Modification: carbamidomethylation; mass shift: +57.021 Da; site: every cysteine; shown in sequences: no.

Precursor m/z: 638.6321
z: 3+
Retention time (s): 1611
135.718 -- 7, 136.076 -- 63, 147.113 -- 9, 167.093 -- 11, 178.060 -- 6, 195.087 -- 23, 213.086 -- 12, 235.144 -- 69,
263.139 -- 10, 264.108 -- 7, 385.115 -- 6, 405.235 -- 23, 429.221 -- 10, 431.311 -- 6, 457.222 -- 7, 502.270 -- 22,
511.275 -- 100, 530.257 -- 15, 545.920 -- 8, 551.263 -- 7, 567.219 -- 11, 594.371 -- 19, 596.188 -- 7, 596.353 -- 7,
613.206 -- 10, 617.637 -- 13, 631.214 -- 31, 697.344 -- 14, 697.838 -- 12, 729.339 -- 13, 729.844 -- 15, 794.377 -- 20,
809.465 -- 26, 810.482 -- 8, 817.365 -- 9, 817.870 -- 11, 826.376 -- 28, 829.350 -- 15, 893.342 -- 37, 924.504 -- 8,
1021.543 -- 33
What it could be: {"YVGHSM[+15.9949]SDPDSQYRKK": "secure"}
PTMs: oxidation on M6
Calculated monoisotopic mass: 1912.8738 Da
Matched intensity: 77%
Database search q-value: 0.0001
Neutral mass: 1912.874 Da
Order taken from the database: Y1-V2, G3-H4, S5-D8, P9-D10, S11-Q12, R14-K15
Ion assignments:
  136.08 immonium Y
  147.11 y1+
  167.09 internal GH-CO
  195.09 internal GH
  213.09 internal DP
  235.14 a2+
  263.14 b2+
  405.24 y6++
  429.22 a4+
  431.31 y3+
  457.22 b4+
  502.27 y8-H2O++
  511.28 y8++
  594.37 y4+
  729.34 y12++
  729.84 y12++ M+1
  794.38 y14-CH4SO++
  809.47 y6+
  817.37 y14-H2O++
  817.87 y14-NH3++
  826.38 y14++
  829.35 b8-CH4SO+
  893.34 b8+
  1021.54 y8+

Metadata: Organisms in this study: Leishmania tarentolae and Trypanosoma cruzi cruzi. Enzyme: trypsin. MS/MS acquired on Q Exactive.